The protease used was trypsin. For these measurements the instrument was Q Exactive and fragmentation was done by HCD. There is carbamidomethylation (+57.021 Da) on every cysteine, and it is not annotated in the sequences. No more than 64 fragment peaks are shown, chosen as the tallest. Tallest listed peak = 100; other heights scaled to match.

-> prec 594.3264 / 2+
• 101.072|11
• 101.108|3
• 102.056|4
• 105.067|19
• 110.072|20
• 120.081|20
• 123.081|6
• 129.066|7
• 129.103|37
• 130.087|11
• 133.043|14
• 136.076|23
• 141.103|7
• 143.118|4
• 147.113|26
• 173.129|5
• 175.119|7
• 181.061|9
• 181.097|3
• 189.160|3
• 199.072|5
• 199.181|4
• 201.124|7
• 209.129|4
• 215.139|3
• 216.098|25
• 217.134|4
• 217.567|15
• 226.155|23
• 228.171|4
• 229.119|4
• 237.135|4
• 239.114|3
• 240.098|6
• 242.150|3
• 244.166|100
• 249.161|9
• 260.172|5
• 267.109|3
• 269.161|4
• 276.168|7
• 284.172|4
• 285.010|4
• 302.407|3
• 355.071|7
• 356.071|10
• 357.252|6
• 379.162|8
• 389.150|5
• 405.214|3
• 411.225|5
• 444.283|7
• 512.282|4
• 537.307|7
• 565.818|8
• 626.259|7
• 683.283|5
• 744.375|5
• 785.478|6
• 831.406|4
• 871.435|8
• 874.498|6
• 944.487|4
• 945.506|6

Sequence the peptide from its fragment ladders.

The precursor sits at m/z 594.3264 with charge 2+, so the neutral mass is 1186.638 Da.

y series, reading in from the C-terminus, initial value water plus a proton (19.018):
y1 147.113: +128.095 = K
y2 244.166: +97.053 = P
y3 357.252: +113.086 = L/I
y4 444.283: +87.031 = S
y ion 785.478: +341.195 = a gap of unknown composition
y ion 945.506: +160.028 = C(+57.02)
From the final y ion to the full peptide (MH+): 242.14 = perhaps E + L/I, or K + N (order unknown)

Reading the b ions from the N-terminus, with a proton (1.007) as the start:
b ion 744.375: +743.368 = a gap of unknown composition
b ion 831.406: +87.031 = S
b ion 944.487: +113.081 = L/I
Gap between the last b ion and the whole peptide (MH+, less water): 225.15 = perhaps K + P (order unknown)

That gives <gap 242.14>C<gap 341.195>SLPK; these steps do not settle the rest. Mass does not tell L from I, so L stands for either.

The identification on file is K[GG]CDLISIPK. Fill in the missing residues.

242.14 = K[GG] (calculated 242.138)
341.195 = DLI (calculated 341.195)
Its calculated mass is 1186.638 Da, and the precursor gives 1186.638.

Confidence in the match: almost certain, 99%
Fragment ions: y(1) 147.113, y(2) 244.166, y(3) 357.252, y(4) 444.283, y(7) 785.478, y(8) 945.506, b(5) 744.375, b(6) 831.406, b(7) 944.487, y(1)-H2O 129.103, y(1)-NH3 130.087, y(2)-H2O 226.155, int. CDL 389.150, imm K 101.108, imm C(cam) 133.043